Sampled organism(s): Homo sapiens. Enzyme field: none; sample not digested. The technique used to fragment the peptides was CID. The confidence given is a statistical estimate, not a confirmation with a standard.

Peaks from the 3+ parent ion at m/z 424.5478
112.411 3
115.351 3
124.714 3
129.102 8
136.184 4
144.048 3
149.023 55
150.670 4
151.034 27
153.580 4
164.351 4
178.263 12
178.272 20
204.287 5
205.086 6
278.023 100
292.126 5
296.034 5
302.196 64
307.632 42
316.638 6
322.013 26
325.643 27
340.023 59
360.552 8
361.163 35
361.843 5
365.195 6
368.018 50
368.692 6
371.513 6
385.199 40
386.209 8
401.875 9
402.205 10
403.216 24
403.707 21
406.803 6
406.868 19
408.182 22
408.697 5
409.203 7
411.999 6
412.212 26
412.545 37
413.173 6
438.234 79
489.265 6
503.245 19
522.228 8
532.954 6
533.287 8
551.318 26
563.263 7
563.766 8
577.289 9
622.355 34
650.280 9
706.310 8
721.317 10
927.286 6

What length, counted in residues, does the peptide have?
The peptide is 11 residues long.

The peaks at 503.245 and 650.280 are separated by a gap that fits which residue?
The spacing of 147.035 matches methionine (M) with oxidation, whose residue mass is 147.035.

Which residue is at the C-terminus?
Lysine (K)

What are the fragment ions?
129.102 y1-H2O
316.638 b6-H2O++
325.643 b6++
361.163 b7++
385.199 y6++
403.216 precursor-CH4SO+++
408.697 b8-H2O++
438.234 y3
503.245 b5
551.318 y4
563.263 b10++
563.766 b10++ isotope
622.355 y5
650.280 b6
721.317 b7

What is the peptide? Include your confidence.
KASSEM(ox)ALYQK
Reliability: near certain, 99%

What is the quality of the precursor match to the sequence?
A theoretical m/z of 424.5482 puts the error at -0.9 ppm.

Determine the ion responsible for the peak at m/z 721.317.
m/z 721.317, ion b7, the first 7 residues (KASSEMA), charge 1+.

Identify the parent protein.
Mitochondrial inner membrane protein OXA1L (OXA1L, Q15070), residues 197 to 207.